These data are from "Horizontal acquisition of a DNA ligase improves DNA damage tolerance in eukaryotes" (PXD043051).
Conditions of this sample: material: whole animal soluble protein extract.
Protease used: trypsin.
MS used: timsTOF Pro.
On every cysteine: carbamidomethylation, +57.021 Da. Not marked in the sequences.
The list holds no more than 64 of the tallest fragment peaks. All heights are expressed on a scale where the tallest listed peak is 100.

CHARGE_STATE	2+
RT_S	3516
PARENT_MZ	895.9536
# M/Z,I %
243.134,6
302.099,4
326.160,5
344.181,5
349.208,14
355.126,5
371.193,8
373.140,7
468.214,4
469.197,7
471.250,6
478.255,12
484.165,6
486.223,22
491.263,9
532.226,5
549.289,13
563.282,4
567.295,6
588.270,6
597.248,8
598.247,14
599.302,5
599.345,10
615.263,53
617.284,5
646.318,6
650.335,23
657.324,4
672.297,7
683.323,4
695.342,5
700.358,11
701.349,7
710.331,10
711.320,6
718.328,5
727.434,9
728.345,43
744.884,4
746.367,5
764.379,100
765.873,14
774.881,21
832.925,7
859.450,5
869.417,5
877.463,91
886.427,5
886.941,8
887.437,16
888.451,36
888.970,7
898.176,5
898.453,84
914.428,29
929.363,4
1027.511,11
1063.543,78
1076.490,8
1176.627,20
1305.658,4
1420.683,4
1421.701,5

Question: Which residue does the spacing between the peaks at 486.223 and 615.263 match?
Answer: The spacing of 129.040 matches glutamate (E), whose residue mass is 129.043.

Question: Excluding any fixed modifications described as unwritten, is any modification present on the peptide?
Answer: No, none.

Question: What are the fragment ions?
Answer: y3 +TTK = 349.208, y4 +E = 478.255, y5 +A = 549.289, y6 +T = 650.335, y7 +N = 764.379, y8 +I = 877.463, y9 +W = 1063.543, y10 +L = 1176.627, y11 +E = 1305.658, y13++ +QD = 774.881, b2 +LE = 243.134, b3 +Q = 371.193, b4 +D = 486.223, b5 +E = 615.263, b6 +L = 728.345, b7 +W = 914.428, b8 +I = 1027.511, y7-H2O = 746.367, y8-H2O = 859.450, y13-H2O++ = 765.873, b4-H2O = 468.214, b4-NH3 = 469.197, b5-H2O = 597.248, b6-H2O = 710.331, b6-NH3 = 711.320, a7 = 886.427, p-H2O++ = 886.941, p-NH3++ = 887.437

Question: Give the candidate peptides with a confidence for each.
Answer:
  LEQDELWINTAETTK (0.90)

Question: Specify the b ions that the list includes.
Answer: b2, b3, b4, b5, b6, b7 and b8.

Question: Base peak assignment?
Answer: m/z 764.379 is due to y7, that is, the last 7 residues (NTAETTK), charge 1+.

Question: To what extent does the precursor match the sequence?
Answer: The error is +10.7 ppm, given a calculated m/z of 895.9440.